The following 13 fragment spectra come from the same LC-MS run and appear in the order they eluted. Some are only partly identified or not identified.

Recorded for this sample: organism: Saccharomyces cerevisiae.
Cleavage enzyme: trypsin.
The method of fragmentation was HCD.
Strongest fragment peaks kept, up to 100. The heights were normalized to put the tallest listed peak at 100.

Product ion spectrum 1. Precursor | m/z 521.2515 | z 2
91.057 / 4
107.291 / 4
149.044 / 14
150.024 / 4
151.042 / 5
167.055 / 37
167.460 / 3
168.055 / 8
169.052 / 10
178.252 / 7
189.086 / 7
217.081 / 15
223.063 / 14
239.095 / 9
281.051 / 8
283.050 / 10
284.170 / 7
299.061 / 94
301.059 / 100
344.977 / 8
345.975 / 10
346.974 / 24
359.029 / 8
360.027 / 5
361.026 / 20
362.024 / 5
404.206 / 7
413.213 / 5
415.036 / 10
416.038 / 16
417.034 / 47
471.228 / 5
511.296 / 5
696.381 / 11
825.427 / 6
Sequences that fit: {"TDEGQVQHK": 0.65}
Identified fragments: 189.086 a2, 217.081 b2, 284.170 y2, 404.206 y7-H2O 2+, 413.213 y7 2+, 511.296 y4, 696.381 y6, 825.427 y7

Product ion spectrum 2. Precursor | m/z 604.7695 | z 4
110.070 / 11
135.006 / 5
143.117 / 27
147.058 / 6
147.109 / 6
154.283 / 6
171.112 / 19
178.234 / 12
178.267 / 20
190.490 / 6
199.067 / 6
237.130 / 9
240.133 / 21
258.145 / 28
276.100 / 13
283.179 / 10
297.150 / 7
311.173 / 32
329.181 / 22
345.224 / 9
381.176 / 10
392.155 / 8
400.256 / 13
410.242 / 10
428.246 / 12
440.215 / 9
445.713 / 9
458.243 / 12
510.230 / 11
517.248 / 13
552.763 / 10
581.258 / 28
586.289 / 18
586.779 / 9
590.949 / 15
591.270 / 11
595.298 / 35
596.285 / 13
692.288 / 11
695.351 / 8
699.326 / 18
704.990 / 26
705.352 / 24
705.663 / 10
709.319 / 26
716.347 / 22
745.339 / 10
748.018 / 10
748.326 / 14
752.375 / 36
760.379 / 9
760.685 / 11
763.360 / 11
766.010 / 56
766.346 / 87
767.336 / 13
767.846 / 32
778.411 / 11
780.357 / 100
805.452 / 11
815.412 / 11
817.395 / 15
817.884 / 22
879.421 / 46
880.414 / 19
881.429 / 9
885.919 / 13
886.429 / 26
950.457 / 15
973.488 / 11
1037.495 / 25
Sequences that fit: {"C[+71.0371]EENVHVSEDVAGSHGSFTNAR": 0.85}
Identified fragments: 110.070 immonium H, 147.058 a1, 276.100 a2, 297.150 y8 3+, 392.155 b6 2+, 440.215 y13 3+, 517.248 y10 2+, 552.763 y11 2+, 590.949 y17 3+, 692.288 b12 2+, 695.351 y6, 704.990 y20 3+, 748.018 y21 3+, 752.375 y7, 767.846 y15 2+, 817.395 y16 2+, 885.919 y17 2+, 886.429 y17 2+ 13C

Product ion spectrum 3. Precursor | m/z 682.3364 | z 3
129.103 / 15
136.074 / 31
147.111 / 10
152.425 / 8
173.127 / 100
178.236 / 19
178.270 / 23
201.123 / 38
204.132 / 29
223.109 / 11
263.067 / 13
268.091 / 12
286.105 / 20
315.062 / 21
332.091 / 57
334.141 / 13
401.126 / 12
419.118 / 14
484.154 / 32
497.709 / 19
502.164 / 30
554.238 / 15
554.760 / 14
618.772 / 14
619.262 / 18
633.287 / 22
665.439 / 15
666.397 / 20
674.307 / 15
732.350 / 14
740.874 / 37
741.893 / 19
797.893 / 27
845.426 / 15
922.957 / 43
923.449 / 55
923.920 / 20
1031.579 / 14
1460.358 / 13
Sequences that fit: {"SISYNPSQHSVLVNEAN[Deamidated]GK": 0.80, "SISYNPSQHSVLVN[Deamidated]EANGK": 0.10}
The doubt is over which residue is modified.
Identified fragments, assuming the first: 129.103 y1-H2O, 136.074 immonium Y, 147.111 y1, 173.127 a2, 201.123 b2, 204.132 y2, 633.287 y6, 732.350 y7, 740.874 y14 2+, 797.893 y15 2+, 845.426 y8, 922.957 y17 2+

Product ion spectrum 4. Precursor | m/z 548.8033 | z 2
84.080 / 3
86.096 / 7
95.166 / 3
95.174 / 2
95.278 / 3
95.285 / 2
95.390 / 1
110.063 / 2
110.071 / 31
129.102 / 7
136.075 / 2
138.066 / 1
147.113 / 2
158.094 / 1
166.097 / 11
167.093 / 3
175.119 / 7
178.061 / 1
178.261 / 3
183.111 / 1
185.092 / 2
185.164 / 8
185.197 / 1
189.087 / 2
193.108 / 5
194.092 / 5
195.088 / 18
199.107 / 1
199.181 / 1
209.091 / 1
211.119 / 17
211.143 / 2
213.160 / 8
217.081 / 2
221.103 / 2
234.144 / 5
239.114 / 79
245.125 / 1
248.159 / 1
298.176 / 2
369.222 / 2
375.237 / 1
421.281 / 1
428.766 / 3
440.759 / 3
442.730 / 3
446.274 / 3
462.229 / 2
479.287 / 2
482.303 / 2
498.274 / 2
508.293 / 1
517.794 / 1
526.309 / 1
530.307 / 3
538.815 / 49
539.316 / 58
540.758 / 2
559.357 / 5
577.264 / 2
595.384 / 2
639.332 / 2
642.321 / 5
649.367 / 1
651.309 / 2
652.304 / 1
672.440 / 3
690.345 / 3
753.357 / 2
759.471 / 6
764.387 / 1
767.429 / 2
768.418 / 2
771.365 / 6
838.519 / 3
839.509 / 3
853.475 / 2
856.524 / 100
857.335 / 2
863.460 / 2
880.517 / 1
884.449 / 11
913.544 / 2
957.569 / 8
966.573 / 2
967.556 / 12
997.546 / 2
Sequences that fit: {"VLIEGHVDSK": 0.90}
Chemical formula: C48H81N13O16; Calculated mass: 1095.5924 Da; Mass error: -0.3 ppm; Matched intensity: 17%; Specificity: one end was not made by the enzyme
Identified fragments: 84.080 immonium K-NH3, 86.096 immonium L/I, 110.071 immonium H, 129.102 y1-H2O, 147.113 y1, 185.164 a2, 213.160 b2, 234.144 y2, 442.730 y8 2+, 642.321 y6, 649.367 b6, 753.357 y7-H2O, 771.365 y7, 863.460 b8, 884.449 y8

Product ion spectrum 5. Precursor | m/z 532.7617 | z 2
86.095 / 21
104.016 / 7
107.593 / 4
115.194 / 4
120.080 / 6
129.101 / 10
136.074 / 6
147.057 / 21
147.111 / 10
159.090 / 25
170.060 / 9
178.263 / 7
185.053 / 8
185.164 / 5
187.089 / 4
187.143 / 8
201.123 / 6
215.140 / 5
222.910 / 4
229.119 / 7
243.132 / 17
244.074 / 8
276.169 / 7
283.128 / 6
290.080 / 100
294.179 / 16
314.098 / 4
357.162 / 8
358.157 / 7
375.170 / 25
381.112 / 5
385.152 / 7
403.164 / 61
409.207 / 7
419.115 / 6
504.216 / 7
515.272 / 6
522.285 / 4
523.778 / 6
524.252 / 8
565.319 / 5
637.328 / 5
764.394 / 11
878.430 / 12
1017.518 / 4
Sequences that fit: {"WNNQLDFK": 0.95}
Chemical formula: C49H69N13O14; Calculated mass: 1063.5087 Da; Mass error: +0.1 ppm; Matched intensity: 26%; Specificity: one end was not made by the enzyme
Identified fragments: 86.095 immonium L/I, 120.080 immonium F, 129.101 y1-H2O, 147.111 y1, 159.090 immonium W, 276.169 y2-H2O, 294.179 y2, 409.207 y3, 522.285 y4, 524.252 p-NH3 2+, 764.394 y6, 878.430 y7

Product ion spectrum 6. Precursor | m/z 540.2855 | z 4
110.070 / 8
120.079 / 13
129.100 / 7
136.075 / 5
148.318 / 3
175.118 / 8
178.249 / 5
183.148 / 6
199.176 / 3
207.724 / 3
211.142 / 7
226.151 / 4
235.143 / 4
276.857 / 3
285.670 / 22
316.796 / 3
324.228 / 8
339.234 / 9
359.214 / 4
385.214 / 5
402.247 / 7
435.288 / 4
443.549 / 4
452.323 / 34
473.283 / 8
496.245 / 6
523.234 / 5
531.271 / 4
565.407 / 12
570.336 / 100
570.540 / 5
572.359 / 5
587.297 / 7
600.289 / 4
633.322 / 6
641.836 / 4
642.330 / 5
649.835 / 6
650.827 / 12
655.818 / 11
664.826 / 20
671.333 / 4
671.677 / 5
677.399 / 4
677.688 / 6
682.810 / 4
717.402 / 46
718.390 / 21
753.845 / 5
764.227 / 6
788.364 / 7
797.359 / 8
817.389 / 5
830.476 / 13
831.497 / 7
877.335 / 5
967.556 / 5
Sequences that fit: {"KPILISAAEEDHIFPANLR plus an aluminium ion in place of three protons (+23.958 Da), site not determined": 0.90}
Identified fragments: 110.070 immonium H, 120.079 immonium F, 175.118 y1, 183.148 internal PI-CO, 211.142 internal PI, 226.151 b2, 285.670 y5 2+, 324.228 internal PIL, 339.234 b3, 385.214 y3-NH3, 402.247 y3, 435.288 b4-NH3, 443.549 b12 3+, 452.323 b4, 473.283 y4, 565.407 b5, 570.336 y5, 587.297 b11-H2O 2+, 655.818 b12-H2O 2+, 664.826 b12 2+, 682.810 y11 2+, 717.402 y6, 753.845 y13 2+, 788.364 y14-H2O 2+, 797.359 y14 2+, 830.476 y7, 967.556 y8

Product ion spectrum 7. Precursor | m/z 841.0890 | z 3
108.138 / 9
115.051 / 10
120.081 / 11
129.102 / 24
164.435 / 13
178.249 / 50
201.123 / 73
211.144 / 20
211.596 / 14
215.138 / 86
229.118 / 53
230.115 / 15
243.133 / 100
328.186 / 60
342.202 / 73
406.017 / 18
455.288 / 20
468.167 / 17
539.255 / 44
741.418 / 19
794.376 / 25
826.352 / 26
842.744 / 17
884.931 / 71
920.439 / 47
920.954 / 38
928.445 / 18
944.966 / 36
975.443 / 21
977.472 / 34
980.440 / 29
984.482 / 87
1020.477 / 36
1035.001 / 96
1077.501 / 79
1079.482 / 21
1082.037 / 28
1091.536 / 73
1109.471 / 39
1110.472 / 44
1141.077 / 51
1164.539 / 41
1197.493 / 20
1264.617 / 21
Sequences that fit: {"DIVMTQAPLSVSVTPGESASISC[+71.0371]R isolated at M+2": 0.60}
Identified fragments: 201.123 a2, 229.118 b2, 328.186 b3, 539.255 y10 2+, 794.376 y7, 980.440 y9, 1077.501 y10

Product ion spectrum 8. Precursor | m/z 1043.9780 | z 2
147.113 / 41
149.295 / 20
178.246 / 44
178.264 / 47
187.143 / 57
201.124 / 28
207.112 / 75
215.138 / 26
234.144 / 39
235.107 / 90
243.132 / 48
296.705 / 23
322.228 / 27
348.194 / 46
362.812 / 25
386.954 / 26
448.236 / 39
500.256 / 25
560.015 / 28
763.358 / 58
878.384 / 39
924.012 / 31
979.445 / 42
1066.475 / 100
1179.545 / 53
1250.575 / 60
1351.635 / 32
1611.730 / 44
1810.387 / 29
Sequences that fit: {"SFIESN[Deamidated]GTALSTDWEDVSK": 0.90}
Chemical formula: C90H135N21O36; Calculated mass: 2085.9379 Da; Mass error: +1.7 ppm; Matched intensity: 66%
Identified fragments: 147.113 y1, 201.124 internal LS, 207.112 a2, 215.138 internal IE-CO, 234.144 y2, 235.107 b2, 243.132 internal IE, 348.194 b3, 448.236 y4, 763.358 y6, 878.384 y7, 979.445 y8, 1066.475 y9, 1179.545 y10, 1250.575 y11, 1351.635 y12

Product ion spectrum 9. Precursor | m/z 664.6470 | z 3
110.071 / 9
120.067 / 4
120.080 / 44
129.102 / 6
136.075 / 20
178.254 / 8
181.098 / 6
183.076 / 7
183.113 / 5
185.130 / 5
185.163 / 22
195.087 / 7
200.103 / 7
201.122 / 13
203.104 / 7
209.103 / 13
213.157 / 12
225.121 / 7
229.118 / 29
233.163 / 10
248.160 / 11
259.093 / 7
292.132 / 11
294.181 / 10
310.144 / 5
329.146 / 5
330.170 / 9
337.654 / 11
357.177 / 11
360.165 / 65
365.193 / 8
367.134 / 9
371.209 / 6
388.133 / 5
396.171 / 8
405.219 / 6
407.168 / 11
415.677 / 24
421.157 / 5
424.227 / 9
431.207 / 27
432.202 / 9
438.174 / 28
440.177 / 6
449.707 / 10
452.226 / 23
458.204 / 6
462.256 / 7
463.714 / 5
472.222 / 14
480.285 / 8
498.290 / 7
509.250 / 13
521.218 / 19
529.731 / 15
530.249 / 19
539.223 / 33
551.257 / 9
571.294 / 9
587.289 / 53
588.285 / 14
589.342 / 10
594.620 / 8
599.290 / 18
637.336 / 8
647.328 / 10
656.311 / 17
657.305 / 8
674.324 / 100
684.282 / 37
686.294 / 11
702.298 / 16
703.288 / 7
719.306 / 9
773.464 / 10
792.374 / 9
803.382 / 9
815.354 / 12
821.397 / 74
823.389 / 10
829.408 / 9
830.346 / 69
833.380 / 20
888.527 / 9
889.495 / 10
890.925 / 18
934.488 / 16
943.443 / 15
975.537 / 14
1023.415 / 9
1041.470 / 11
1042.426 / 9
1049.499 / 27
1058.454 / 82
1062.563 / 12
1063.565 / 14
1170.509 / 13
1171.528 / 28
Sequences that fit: {"DNHATYQLDLFSGVAHGF": 0.99}
Chemical formula: C90H126N24O28; Calculated mass: 1990.9173 Da; Mass error: +0.9 ppm; Matched intensity: 60%; Specificity: one end was not made by the enzyme
Identified fragments: 110.071 immonium H, 120.080 immonium F, 136.075 immonium Y, 195.087 internal HG, 201.122 internal LD-CO, 209.103 internal HA, 229.118 internal LD, 292.132 internal YQ, 357.177 internal QLD, 360.165 y3, 365.193 internal GVAH, 367.134 b3, 407.168 b7-NH3 2+, 415.677 b7 2+, 431.207 y4, 438.174 b4, 472.222 b8 2+, 521.218 b5-H2O, 529.731 b9 2+, 539.223 b5, 587.289 y6, 656.311 y7-H2O, 674.324 y7, 684.282 b6-H2O, 702.298 b6, 803.382 y8-H2O, 821.397 y8, 830.346 b7, 934.488 y9, 943.443 b8, 1049.499 y10, 1058.454 b9, 1171.528 b10

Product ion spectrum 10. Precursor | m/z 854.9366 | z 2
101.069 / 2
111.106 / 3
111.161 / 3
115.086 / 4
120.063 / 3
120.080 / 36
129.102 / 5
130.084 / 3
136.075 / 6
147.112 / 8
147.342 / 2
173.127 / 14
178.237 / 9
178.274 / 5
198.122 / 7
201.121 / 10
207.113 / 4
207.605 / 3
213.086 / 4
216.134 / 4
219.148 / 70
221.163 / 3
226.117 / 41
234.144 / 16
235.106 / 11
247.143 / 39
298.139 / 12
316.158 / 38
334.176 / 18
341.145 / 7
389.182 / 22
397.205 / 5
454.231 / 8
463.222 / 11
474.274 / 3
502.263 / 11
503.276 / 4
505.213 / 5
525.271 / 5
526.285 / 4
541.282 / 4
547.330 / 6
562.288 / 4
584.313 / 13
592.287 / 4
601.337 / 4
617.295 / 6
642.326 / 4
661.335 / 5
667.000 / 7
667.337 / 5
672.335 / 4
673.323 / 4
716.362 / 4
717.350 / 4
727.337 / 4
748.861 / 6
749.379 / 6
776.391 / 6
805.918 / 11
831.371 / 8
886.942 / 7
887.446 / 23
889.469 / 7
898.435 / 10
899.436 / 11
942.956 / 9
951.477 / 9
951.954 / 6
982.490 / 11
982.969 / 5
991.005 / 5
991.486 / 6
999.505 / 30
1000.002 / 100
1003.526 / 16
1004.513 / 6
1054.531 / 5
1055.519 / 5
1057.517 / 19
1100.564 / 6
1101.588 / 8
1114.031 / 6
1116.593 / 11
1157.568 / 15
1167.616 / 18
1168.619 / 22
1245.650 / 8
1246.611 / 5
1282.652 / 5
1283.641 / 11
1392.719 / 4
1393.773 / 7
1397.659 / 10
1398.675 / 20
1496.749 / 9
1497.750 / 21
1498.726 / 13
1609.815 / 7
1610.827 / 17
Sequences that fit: {"DSLFELNLNDC[+71.0371]LLK isolated at M+1": 0.85}
Identified fragments: 120.080 immonium F, 129.102 y1-H2O, 130.084 y1-NH3, 147.112 y1, 298.139 b3-H2O, 463.222 b4, 502.263 y8 2+, 547.330 y4, 776.391 y6, 889.469 y7, 1003.526 y8, 1116.593 y9, 1245.650 y10, 1392.719 y11

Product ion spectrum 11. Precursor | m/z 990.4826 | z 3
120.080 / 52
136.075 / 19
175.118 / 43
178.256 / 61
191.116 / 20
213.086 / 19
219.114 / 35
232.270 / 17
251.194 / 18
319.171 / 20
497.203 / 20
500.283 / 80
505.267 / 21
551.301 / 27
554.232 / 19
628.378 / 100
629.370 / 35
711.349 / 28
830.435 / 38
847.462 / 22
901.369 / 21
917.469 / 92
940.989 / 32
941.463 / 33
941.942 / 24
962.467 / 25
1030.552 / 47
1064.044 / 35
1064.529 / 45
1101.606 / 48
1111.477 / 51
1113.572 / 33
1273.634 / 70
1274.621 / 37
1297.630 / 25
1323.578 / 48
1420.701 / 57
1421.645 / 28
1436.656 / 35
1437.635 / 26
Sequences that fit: {"FASAGYM[Oxidation]VFVPDILFGDAISSDKPIDR, carrying a sodium ion in place of a proton (+21.982 Da) at an undetermined site": 0.90}
Identified fragments: 120.080 immonium F, 136.075 immonium Y, 175.118 y1, 191.116 a2, 219.114 b2, 500.283 y4, 551.301 y10 2+, 628.378 y5, 830.435 y7, 917.469 y8, 940.989 y17 2+, 941.463 y26 3+, 1030.552 y9, 1064.044 y19 2+, 1101.606 y10, 1113.572 y20 2+, 1273.634 y12, 1323.578 b12, 1420.701 y13, 1436.656 b13

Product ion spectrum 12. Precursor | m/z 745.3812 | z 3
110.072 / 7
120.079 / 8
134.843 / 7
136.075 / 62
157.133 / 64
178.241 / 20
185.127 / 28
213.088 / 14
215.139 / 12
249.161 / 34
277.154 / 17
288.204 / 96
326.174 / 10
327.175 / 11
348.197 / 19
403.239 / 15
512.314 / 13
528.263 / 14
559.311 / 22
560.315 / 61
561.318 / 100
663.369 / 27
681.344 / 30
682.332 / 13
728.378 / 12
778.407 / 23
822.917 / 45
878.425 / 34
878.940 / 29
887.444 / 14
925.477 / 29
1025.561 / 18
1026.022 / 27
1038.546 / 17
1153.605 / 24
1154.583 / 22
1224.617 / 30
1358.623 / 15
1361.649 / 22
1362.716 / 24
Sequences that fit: {"ALYLEPWHADIFDFIDIR": 0.99}
Chemical formula: C108H152N24O28; Calculated mass: 2233.1208 Da; Mass error: +0.4 ppm; Matched intensity: 56%; Specificity: one end was not made by the enzyme
Identified fragments: 110.072 immonium H, 120.079 immonium F, 136.075 immonium Y, 157.133 a2, 185.127 b2, 249.161 internal LY-CO, 277.154 internal LY, 288.204 y2, 348.197 b3, 663.369 y5, 681.344 y11 2+, 778.407 y6, 822.917 y13 2+, 878.425 y14-H2O 2+, 887.444 y14 2+, 925.477 y7, 1038.546 y8, 1153.605 y9, 1224.617 y10

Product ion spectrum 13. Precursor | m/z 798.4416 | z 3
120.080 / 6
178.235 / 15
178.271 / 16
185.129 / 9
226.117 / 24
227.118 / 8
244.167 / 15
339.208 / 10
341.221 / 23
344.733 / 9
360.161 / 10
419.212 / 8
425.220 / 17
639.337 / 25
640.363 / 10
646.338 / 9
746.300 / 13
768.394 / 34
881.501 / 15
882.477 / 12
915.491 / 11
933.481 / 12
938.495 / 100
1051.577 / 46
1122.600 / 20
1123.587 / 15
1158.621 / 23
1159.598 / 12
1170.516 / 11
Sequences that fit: {"VASFLQSVTPQLALGLETLYSR": 0.90}
Chemical formula: C109H177N27O33; Calculated mass: 2392.3002 Da; Mass error: +1.2 ppm; Matched intensity: 58%; Specificity: one end was not made by the enzyme
Identified fragments: 120.080 immonium F, 185.129 internal LA, 226.117 internal PQ, 425.220 y3, 639.337 y5, 768.394 y6, 915.491 b9-H2O, 938.495 y8, 1051.577 y9, 1122.600 y10, 1158.621 b11